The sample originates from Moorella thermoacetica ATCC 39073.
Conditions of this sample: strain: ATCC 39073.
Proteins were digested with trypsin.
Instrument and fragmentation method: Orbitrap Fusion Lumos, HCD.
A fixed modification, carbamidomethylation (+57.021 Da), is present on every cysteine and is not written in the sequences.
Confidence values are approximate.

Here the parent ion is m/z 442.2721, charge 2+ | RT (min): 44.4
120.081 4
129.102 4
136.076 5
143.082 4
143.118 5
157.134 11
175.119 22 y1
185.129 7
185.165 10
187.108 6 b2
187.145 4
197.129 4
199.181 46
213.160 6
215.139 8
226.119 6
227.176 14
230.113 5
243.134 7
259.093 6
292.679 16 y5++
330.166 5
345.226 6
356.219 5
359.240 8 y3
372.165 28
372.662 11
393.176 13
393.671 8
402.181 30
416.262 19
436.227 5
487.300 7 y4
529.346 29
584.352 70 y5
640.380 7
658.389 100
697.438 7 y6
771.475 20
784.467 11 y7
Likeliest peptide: VSIPQIAR (prob. 99%)
Monoisotopic mass: 882.5287 Da
Precursor mass error: +1.1 ppm
Matched intensity: 25%
Cleavages seen: 6 of 7
Source protein: Copper-exporting P-type ATPase (Moth_1994, Q2RGZ9)
Location: 59-66
Residues whose order the peaks leave open: I6-A7
Probably co-isolated: IIEIAAVR, 2+, precursor 442.78. Ions: 227.176 -> b2, 345.226 -> y3, 356.219 -> b3, 416.262 -> y4, 529.346 -> y5, 658.389 -> y6, 771.475 -> y7